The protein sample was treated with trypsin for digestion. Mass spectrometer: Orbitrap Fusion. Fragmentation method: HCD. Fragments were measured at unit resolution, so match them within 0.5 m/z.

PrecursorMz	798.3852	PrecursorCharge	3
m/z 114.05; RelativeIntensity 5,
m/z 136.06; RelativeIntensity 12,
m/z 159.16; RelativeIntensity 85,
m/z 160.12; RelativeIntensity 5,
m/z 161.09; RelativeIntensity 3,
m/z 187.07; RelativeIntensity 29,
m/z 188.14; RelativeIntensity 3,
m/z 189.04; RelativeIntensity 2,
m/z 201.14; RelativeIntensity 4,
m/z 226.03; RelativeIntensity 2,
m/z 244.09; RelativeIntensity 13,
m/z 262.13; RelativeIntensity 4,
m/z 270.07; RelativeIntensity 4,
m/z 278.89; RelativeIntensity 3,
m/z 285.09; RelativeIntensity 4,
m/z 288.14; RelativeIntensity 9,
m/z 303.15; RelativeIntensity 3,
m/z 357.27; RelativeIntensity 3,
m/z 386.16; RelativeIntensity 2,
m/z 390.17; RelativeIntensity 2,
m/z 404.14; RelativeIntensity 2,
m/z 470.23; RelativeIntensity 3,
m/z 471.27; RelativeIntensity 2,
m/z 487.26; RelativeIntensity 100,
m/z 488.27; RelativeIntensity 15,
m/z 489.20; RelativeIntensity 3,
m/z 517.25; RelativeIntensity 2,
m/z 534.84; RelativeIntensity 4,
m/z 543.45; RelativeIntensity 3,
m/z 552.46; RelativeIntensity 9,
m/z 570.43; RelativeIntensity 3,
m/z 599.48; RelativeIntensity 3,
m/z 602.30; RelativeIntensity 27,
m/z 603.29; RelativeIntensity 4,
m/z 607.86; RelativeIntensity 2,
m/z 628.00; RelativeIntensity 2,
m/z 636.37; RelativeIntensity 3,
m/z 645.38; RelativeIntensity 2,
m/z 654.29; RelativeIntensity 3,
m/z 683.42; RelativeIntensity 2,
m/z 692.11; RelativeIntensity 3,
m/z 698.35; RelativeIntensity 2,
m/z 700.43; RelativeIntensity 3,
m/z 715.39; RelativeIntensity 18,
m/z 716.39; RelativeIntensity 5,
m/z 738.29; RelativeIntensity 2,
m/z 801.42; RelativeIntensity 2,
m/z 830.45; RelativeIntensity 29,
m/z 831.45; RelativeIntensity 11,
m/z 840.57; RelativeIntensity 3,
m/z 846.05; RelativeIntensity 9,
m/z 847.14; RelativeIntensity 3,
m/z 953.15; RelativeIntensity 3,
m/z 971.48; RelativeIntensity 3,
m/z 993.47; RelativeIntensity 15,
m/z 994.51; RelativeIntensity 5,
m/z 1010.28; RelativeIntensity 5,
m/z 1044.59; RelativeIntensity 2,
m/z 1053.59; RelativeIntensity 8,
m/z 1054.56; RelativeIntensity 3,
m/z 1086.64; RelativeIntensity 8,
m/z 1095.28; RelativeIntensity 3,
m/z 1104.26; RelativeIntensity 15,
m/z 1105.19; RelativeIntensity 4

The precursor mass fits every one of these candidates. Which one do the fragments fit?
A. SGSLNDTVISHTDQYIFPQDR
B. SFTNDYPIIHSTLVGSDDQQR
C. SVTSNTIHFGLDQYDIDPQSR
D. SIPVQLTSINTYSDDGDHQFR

Answer: C
The number of matched b and y ions is 1 for A, 2 for B, 20 for C and 3 for D.

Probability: 0.99
Labelled peaks:
136.06  Imm-Y
159.16  a2
187.07  b2
244.09  y2-H2O or y4++
262.13  y2
288.14  b3
357.27  b4-H2O
390.17  y3
470.23  y4-NH3
487.26  y4
488.27  y4 isotope
602.30  y5
603.29  y5 isotope
698.35  y6-NH3
715.39  y6
716.39  y6 isotope
830.45  y7
831.45  y7 isotope
846.05  y14++
953.15  y16++
993.47  y8
994.51  y8 isotope
1053.59  y18++
1104.26  y19++